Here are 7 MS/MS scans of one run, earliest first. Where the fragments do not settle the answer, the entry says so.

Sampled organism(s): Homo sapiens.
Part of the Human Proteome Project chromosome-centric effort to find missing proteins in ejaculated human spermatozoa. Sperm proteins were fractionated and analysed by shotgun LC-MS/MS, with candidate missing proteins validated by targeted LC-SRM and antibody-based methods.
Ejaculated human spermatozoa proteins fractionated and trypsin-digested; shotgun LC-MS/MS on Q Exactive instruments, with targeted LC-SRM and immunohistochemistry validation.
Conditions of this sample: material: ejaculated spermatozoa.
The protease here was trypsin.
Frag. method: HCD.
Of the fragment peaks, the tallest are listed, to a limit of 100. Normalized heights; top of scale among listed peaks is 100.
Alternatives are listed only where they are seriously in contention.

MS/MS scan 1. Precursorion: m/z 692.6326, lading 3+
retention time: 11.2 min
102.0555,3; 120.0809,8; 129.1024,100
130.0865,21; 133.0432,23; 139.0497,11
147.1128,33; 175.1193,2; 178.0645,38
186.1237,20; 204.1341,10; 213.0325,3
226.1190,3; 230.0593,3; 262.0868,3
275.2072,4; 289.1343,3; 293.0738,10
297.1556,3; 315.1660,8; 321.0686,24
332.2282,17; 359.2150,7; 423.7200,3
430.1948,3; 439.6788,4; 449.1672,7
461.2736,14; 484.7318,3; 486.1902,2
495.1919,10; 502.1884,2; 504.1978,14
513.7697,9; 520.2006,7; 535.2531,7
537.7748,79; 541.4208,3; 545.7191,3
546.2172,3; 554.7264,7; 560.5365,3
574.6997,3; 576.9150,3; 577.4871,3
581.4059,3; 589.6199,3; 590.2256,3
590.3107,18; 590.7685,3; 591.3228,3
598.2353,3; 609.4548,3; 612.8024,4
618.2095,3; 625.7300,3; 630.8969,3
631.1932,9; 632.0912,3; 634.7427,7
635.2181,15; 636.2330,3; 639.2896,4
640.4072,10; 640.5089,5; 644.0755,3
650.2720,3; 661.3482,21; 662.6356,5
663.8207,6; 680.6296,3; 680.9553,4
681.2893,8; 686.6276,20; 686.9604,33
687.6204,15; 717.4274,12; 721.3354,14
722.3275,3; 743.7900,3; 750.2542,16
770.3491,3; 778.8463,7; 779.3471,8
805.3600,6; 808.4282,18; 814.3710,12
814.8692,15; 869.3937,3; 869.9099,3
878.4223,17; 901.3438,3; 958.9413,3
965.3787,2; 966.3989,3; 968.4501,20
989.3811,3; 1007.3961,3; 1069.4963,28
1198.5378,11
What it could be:
#1 C(+57.02)C(+57.02)KADDKETC(+57.02)FAEEGKK - 99%
Backbone bonds with an ion: 16 of 16 | Protein's organism: Homo sapiens
Peak annotations: 129.10 -> y1-H2O+, 147.11 -> y1+, 686.96 -> prec-NH3+++, 1069.50 -> y9+, 321.07 -> b2+, 133.04 -> a1+, 661.35 -> y6+, 130.09 -> y1-NH3+, 686.63 -> prec-H2O+++, 186.12 -> GK internal, 968.45 -> y8+, 808.43 -> y7+, 590.31 -> y5+, 332.23 -> y3+, 878.42 -> y15++, 750.25 -> b6+, 635.22 -> b5+, 814.87 -> y14++ 13C, 461.27 -> y4+, 504.20 -> b8++, 721.34 -> y12++, 814.37 -> y14++, 1198.54 -> y10+, 495.19 -> b8-H2O++, 293.07 -> a2+, 120.08 -> immonium F, 315.17 -> KAD internal, 779.35 -> y13++ 13C, 554.73 -> b9++, 778.85 -> y13++, 535.25 -> y9++, 520.20 -> b4+, 634.74 -> b10++, 449.17 -> b3+, 805.36 -> y14-H2O++, 663.82 -> y11++, 639.29 -> y16+++, 439.68 -> b7++, 275.21 -> y2+, 869.39 -> y15-H2O++, 743.79 -> b12++, 484.73 -> y8++, 262.09 -> TC(+57.02) internal, 546.22 -> b9-NH3++, 989.38 -> b8-H2O+, 901.34 -> b15++, 102.06 -> immonium E, 545.72 -> b9-H2O++, 869.91 -> y15-NH3++, 1007.40 -> b8+, 590.77 -> y10-H2O++, 430.19 -> KADD internal, 618.21 -> b5-NH3+, 625.73 -> b10-H2O++, 289.13 -> C(+57.02)K internal, 965.38 -> b16++, 502.19 -> b4-H2O+

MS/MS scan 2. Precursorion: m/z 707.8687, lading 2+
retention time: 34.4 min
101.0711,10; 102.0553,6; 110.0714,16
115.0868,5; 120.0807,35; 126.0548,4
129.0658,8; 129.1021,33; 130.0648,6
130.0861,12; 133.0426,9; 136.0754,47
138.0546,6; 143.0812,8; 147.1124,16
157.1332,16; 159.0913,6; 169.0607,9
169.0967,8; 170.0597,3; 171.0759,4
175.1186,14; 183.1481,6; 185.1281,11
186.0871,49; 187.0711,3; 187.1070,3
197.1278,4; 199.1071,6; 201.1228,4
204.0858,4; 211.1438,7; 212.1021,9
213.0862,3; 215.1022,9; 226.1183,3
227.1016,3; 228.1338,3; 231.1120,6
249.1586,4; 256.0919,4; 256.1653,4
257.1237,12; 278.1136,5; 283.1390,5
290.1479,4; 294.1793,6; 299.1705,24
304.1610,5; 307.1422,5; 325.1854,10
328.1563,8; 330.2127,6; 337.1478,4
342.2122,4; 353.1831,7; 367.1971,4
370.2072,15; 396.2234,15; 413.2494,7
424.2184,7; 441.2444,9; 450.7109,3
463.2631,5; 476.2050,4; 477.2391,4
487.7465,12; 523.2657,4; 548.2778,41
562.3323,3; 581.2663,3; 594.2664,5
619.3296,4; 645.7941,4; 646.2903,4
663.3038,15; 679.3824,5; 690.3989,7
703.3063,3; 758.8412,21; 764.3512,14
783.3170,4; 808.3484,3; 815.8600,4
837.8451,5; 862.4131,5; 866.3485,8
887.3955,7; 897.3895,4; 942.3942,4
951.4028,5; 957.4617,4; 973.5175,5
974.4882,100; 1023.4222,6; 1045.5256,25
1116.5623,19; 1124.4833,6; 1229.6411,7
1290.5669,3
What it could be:
#1 GQLAAPLTN(+0.98)ASSQR - 98%
Backbone bonds with an ion: 9 of 13 | Protein's organism: Homo sapiens
Peak annotations: 974.49 -> y9+, 186.09 -> b2+, 548.28 -> y5+, 1045.53 -> y10+, 299.17 -> b3+, 1116.56 -> y11+, 663.30 -> y6+, 370.21 -> b4+, 764.35 -> y7+, 175.12 -> y1+, 487.75 -> y9++, 101.07 -> immonium Q, 441.24 -> b5+, 169.06 -> b2-NH3+, 424.22 -> b5-NH3+, 1229.64 -> y12+, 413.25 -> a5+, 353.18 -> b4-NH3+, 256.17 -> LAA internal, 342.21 -> a4+, 523.27 -> y10++, 957.46 -> y9-NH3+, 477.24 -> y4+

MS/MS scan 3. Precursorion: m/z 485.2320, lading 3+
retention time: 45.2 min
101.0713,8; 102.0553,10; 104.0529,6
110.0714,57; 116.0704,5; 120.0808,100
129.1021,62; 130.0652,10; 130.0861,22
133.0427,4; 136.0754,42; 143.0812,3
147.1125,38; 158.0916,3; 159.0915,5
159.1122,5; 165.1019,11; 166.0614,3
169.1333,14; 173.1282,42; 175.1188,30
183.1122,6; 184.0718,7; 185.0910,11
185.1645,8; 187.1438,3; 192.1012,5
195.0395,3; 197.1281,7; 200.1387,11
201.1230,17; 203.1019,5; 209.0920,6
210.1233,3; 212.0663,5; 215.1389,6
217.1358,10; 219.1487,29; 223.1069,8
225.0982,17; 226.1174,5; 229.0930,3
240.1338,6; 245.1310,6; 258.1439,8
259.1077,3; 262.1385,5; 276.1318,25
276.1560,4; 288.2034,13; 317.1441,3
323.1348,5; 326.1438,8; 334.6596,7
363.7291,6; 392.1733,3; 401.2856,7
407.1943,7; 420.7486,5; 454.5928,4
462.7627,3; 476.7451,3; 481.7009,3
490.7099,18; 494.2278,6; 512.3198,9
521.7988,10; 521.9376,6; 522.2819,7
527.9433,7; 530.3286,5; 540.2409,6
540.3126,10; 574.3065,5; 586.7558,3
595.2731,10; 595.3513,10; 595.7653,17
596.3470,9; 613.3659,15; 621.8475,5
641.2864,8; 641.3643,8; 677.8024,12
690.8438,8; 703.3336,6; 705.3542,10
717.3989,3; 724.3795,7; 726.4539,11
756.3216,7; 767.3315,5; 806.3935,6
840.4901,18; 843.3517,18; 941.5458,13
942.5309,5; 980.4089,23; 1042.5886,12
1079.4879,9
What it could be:
#1 VFQVHSDFSMEK - 99%
Backbone bonds with an ion: 10 of 11 | Protein's organism: Homo sapiens
Peak annotations: 120.08 -> immonium F, 129.10 -> y1-H2O+, 110.07 -> immonium H, 147.11 -> y1+, 219.15 -> a2+, 980.41 -> y8+, 130.09 -> y1-NH3+, 490.71 -> y8++, 843.35 -> y7+, 595.77 -> y10-NH3++, 677.80 -> y11++, 102.06 -> immonium E, 595.27 -> y10-H2O++, 1079.49 -> y9+, 258.14 -> y2-H2O+, 101.07 -> immonium Q, 641.29 -> y5+, 756.32 -> y6+, 407.19 -> y3+, 104.05 -> immonium M, 494.23 -> y4+, 540.24 -> y9++, 276.16 -> y2+, 481.70 -> y8-H2O++

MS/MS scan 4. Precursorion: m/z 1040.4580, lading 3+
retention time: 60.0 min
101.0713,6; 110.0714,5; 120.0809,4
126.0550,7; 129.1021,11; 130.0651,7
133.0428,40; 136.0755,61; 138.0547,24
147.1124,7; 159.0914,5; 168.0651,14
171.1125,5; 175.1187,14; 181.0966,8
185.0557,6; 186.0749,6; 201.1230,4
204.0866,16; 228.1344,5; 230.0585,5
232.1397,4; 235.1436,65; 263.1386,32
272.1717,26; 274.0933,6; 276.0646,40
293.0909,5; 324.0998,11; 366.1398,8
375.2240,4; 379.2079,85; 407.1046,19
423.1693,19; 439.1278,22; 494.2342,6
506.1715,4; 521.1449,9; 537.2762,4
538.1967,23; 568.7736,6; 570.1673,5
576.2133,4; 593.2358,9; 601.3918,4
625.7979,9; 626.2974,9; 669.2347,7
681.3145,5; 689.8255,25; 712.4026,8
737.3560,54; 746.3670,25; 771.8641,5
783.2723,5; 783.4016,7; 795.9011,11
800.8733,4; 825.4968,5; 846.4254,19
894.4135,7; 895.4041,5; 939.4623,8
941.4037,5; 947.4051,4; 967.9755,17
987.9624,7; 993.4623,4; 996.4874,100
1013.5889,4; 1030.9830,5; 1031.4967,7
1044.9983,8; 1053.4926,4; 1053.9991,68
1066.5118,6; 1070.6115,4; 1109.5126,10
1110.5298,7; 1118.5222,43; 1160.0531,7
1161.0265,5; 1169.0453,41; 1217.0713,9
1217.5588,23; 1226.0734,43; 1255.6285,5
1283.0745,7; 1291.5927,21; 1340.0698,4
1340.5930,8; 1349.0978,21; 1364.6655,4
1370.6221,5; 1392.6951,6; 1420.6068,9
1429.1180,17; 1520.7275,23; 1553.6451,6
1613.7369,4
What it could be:
#1 VYC(+57.02)DMNTEN(+0.98)GGWTVIQNRQDGSVDFGR - 99%
Backbone bonds with an ion: 21 of 26 | Protein's organism: Homo sapiens
Peak annotations: 996.49 -> y18++, 379.21 -> y3+, 1054.00 -> y19++, 235.14 -> a2+, 136.08 -> immonium Y, 737.36 -> y7+, 1118.52 -> y20++, 1226.07 -> y22++, 1169.05 -> y21++, 276.06 -> C(+57.02)D internal, 133.04 -> immonium C(cam), 263.14 -> b2+, 746.37 -> y13++, 689.83 -> y12++, 1217.56 -> y22-NH3++, 538.20 -> b4+, 439.13 -> YC(+57.02)D internal, 1291.59 -> y23++, 1349.10 -> y24++, 423.17 -> b3+, 407.10 -> C(+57.02)DM internal, 846.43 -> y15++, 1429.12 -> y25++, 967.98 -> y17++, 175.12 -> y1+, 795.90 -> y14++, 324.10 -> YC(+57.02) internal, 1109.51 -> y20-H2O++, 1217.07 -> y22-H2O++, 626.30 -> y11++ 13C, 625.80 -> y11++, 1420.61 -> y25-NH3++, 521.14 -> C(+57.02)DMN internal, 1340.59 -> y24-NH3++, 1045.00 -> y19-H2O++, 939.46 -> y16++, 669.23 -> b5+, 1283.07 -> y23-NH3++, 101.07 -> immonium Q, 568.77 -> y10++, 494.23 -> y4+, 570.17 -> YC(+57.02)DM internal, 159.09 -> immonium W, 783.27 -> b6+, 681.31 -> y12-NH3++, 120.08 -> immonium F, 232.14 -> y2+, 201.12 -> TV internal

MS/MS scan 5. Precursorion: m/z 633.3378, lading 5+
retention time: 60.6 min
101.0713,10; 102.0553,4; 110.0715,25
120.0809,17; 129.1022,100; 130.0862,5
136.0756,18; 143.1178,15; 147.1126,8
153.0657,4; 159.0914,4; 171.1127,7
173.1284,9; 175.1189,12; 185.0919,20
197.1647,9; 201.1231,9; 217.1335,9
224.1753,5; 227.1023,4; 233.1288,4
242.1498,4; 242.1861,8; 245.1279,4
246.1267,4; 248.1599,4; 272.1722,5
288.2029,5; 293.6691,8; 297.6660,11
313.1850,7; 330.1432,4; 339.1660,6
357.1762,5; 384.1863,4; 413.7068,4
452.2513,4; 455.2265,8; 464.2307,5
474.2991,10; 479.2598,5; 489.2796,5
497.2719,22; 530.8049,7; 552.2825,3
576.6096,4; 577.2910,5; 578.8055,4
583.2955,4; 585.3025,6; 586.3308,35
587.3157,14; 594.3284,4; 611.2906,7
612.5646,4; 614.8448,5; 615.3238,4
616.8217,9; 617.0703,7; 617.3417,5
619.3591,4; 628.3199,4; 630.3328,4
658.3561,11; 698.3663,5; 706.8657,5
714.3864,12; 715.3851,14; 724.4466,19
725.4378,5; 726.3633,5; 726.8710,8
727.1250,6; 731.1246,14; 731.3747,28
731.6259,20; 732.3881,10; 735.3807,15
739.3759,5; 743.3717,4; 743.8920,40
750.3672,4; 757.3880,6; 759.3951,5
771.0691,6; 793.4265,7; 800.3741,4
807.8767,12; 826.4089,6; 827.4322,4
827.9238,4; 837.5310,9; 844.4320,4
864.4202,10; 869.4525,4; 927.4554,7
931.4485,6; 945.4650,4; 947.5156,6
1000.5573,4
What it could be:
#1 KLPFTQHPEIFGLHENVDISKDLQQTK - 90%
Backbone bonds with an ion: 11 of 26 | Protein's organism: Homo sapiens
Peak annotations: 129.10 -> y1-H2O+, 110.07 -> immonium H, 120.08 -> immonium F, 732.39 -> y6+, 101.07 -> immonium Q, 242.19 -> b2+, 147.11 -> y1+, 530.80 -> y9++, 771.07 -> y20+++, 947.52 -> y8+, 224.18 -> b2-H2O+, 698.37 -> b12++, 130.09 -> y1-NH3+, 759.40 -> y13++, 102.06 -> immonium E, 827.92 -> y14++, 248.16 -> y2+, 630.33 -> b16+++, 552.28 -> y14+++

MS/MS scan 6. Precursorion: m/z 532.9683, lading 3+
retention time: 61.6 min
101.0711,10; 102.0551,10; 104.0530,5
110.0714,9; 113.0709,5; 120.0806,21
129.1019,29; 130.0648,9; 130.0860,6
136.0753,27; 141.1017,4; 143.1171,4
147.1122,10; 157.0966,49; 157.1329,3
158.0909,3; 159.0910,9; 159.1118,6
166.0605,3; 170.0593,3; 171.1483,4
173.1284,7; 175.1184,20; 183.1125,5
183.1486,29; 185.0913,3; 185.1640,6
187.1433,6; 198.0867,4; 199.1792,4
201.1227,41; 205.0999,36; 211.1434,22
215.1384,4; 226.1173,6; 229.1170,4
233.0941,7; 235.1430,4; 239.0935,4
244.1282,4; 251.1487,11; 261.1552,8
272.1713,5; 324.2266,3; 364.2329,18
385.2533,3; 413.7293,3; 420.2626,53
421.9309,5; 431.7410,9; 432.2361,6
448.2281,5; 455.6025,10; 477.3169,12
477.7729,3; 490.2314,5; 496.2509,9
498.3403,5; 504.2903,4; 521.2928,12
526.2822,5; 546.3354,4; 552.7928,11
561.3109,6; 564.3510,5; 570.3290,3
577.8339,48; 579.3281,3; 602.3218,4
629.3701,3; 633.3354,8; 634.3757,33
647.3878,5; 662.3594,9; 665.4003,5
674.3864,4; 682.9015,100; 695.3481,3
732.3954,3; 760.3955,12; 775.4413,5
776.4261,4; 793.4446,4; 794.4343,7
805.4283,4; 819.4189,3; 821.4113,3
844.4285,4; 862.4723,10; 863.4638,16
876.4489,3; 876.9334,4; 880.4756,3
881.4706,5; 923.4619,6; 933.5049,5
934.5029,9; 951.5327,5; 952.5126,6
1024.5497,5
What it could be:
#1 TMPLISDLRNPALR - 99%
Backbone bonds with an ion: 8 of 13 | Protein's organism: Homo sapiens
Peak annotations: 682.90 -> y12++, 420.26 -> y7++, 577.83 -> y10++, 205.10 -> a2+, 634.38 -> y11++, 175.12 -> y1+, 521.29 -> y9++, 455.60 -> y12+++, 233.09 -> b2+, 526.28 -> PLISD internal, 1024.55 -> y9-NH3+, 104.05 -> immonium M, 674.39 -> y12-NH3++, 477.77 -> y8++, 570.33 -> y5+, 324.23 -> PLI internal, 158.09 -> y1-NH3+

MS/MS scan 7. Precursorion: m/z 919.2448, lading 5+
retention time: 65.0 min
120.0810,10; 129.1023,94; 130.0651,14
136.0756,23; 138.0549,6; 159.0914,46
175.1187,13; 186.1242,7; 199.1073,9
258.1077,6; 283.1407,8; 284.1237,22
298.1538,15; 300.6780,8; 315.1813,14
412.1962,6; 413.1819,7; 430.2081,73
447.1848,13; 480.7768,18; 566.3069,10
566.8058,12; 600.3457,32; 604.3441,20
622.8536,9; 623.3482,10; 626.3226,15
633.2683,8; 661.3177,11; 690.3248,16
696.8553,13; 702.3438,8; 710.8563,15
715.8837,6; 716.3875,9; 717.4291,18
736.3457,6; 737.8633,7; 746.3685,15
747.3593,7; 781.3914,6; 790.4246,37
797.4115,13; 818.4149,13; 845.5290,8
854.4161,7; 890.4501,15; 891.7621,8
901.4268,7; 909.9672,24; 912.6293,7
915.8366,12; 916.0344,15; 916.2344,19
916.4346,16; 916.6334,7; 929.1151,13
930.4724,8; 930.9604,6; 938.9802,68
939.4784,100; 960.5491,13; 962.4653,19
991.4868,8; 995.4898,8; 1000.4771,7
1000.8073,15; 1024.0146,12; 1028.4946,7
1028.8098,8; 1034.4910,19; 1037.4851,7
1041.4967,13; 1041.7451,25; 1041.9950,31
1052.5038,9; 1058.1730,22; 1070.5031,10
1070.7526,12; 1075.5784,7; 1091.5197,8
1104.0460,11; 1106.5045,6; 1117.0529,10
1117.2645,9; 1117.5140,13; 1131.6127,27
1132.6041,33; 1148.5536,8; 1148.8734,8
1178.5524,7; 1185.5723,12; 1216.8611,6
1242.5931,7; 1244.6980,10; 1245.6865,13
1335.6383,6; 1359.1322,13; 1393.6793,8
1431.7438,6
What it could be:
#1 KWDPYKQGFGNVATN(+0.98)TDGKNYC(+57.02)GLPGEYWLGNDKISQLTR - 75%
#2 KWDPYKQGFGNVATNTDGKN(+0.98)YC(+57.02)GLPGEYWLGNDKISQLTR - 20%
The doubt is over which residue is modified.
Protein's organism: Homo sapiens
Peak annotations (best match): 939.48 -> y16++ 13C, 430.21 -> b3+, 938.98 -> y16++, 159.09 -> immonium W, 790.42 -> a6+, 1131.61 -> y10+, 136.08 -> immonium Y, 284.12 -> PGE internal, 1058.17 -> y28+++, 604.34 -> y5+, 916.23 -> prec-NH3^5 13C2, 962.47 -> b17++, 1034.49 -> y27+++, 480.78 -> y8++, 717.43 -> y6+, 690.32 -> b5+, 916.43 -> prec-NH3^5 13C3, 298.15 -> b2-NH3+, 1000.81 -> y26+++, 710.86 -> b12++, 916.03 -> prec-NH3^5 13C, 626.32 -> y16+++, 746.37 -> b13++, 890.45 -> y15++, 315.18 -> b2+, 175.12 -> y1+, 797.41 -> y13++, 818.41 -> b6+, 960.55 -> y8+, 447.18 -> PGEY internal, 566.81 -> y10++ 13C, 1185.57 -> y20++, 915.84 -> prec-NH3^5, 1024.01 -> y18++, 661.32 -> b11++, 1104.05 -> y19++, 1244.70 -> y11+, 120.08 -> immonium F, 566.31 -> y10++, 716.39 -> y12++ 13C, 622.85 -> y11++, 845.53 -> y7+, 633.27 -> PGEYW internal, 702.34 -> b12-NH3++, 930.47 -> y16-NH3++, 413.18 -> b3-NH3+, 1242.59 -> y21++, 1000.48 -> b27+++, 737.86 -> b13-NH3++, 854.42 -> b15++, 186.12 -> y3-H2O++, 412.20 -> b3-H2O+, 715.88 -> y12++